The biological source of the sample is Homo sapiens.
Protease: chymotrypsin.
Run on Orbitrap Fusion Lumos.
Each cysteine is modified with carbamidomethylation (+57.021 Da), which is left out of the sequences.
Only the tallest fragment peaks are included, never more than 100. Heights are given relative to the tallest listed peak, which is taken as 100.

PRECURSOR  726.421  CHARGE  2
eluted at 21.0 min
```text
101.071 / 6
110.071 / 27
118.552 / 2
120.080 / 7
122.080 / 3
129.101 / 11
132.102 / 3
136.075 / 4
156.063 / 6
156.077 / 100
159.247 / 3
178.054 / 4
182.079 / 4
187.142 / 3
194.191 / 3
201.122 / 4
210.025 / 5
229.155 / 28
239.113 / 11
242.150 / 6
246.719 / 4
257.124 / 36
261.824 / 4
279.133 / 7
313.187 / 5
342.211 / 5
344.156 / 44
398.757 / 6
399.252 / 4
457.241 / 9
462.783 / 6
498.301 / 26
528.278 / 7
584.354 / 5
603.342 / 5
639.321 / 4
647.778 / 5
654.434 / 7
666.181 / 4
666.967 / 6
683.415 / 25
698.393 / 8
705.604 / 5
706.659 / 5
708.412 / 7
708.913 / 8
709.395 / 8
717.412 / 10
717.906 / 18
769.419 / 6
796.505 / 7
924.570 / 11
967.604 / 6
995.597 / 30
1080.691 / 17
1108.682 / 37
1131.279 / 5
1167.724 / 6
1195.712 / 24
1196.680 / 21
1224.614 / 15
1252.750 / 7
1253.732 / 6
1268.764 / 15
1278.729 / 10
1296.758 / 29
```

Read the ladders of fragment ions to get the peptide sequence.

Converting the precursor at m/z 726.421 (2+) to neutral mass gives 1450.827 Da.

y series, read from the C-terminus, beginning at water plus a proton (19.018):
y1 156.077: +137.059 = H
y2 257.124: +101.047 = T
y3 344.156: +87.032 = S
y4 457.241: +113.085 = L/I
y5 528.278: +71.037 = A
y7 769.419: +241.141 = perhaps L/I + Q (order unknown)
Step from the final y ion to the whole peptide (MH+): 682.42 = residues left unassigned

b series, read from the N-terminus, beginning at a proton (1.007):
b(n) 584.354: +583.347 = residues left unassigned
b(n) 683.415: +99.061 = V
b(n) 796.505: +113.090 = L/I
b(n) 924.570: +128.065 = Q
b(n) 995.597: +71.027 = A
b(n) 1108.682: +113.085 = L/I
b(n) 1195.712: +87.030 = S
b(n) 1296.758: +101.046 = T
Remaining mass between the last b ion and MH+ - H2O: 137.07 = H

What the steps support is [gap 583.347]VLQALSTH; they leave the rest open. Read L as L or I.

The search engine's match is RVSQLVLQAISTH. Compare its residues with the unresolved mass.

583.347: RVSQL, 583.344 by calculation
Peptide mass: 1450.826 Da (calculated).

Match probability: 99%
Explained peaks:
101.071 → immonium Q
110.071 → immonium H
156.077 → y1
201.122 → internal-IS
239.113 → y2-18
242.150 → internal-QL
257.124 → y2
313.187 → internal-LQA
342.211 → b6^2
344.156 → y3
398.757 → b7^2
457.241 → y4
462.783 → b8^2
498.301 → b9^2
528.278 → y5
584.354 → b5
683.415 → b6
717.412 → parent-18^2
717.906 → parent-17^2
769.419 → y7
796.505 → b7
924.570 → b8
967.604 → a9
995.597 → b9
1080.691 → a10
1108.682 → b10
1167.724 → a11
1195.712 → b11
1268.764 → a12
1296.758 → b12